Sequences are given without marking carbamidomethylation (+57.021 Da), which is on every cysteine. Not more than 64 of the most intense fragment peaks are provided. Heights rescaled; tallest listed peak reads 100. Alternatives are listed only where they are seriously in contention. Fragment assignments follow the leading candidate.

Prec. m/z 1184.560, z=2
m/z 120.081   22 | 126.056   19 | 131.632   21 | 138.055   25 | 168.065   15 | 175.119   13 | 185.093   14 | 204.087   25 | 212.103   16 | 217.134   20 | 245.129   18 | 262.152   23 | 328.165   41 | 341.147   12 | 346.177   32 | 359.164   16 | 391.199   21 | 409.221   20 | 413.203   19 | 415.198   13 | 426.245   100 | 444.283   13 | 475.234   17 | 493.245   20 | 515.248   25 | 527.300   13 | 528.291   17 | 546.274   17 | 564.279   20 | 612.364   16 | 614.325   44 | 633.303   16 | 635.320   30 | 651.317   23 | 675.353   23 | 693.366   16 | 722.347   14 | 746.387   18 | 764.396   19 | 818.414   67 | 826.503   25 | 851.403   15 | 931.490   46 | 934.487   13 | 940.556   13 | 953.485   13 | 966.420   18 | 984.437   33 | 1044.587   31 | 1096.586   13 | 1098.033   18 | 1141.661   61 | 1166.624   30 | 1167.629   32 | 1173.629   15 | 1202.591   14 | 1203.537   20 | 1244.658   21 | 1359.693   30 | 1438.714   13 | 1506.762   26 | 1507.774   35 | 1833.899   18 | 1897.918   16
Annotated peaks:
426.245	y4
818.414	y8
931.490	y9
614.325	y6
1507.774	y14 iso1
1044.587	y10
1359.693	y13
1506.762	y14
120.081	imm. F
1244.658	y12
409.221	y4-NH3
413.203	internal-PSLD
1173.629	y11
175.119	y1
527.300	y5
341.147	b4-H2O
Best hit: SSPSLDQM(+15.99)FDAEILGFSTPPGR
Conf.: confident
Close rivals: none close
Modifications: oxidation on M8 | Elemental formula: C103H158N26O36S | Explained intensity: 34% | Bond coverage: 11 of 21 | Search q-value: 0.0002 | Protein: Protein SYS1 homolog (SYS1, Q8N2H4) | Residues: 43-64 | Species: Homo sapiens | Order not fixed by the main ion series: S1-M8, G15-F16, P19-G21

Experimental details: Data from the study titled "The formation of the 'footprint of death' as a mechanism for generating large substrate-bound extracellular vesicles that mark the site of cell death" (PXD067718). Sample species: Homo sapiens. Recorded for this sample: strain: A431; treatment: BH3-mimetic cocktail (ABT-737 plus S63845); dose: 2.5 µM ABT-737, 0.5 µM S63845. Proteins were proteolysed with trypsin. Data were collected with HCD fragmentation on Orbitrap Eclipse.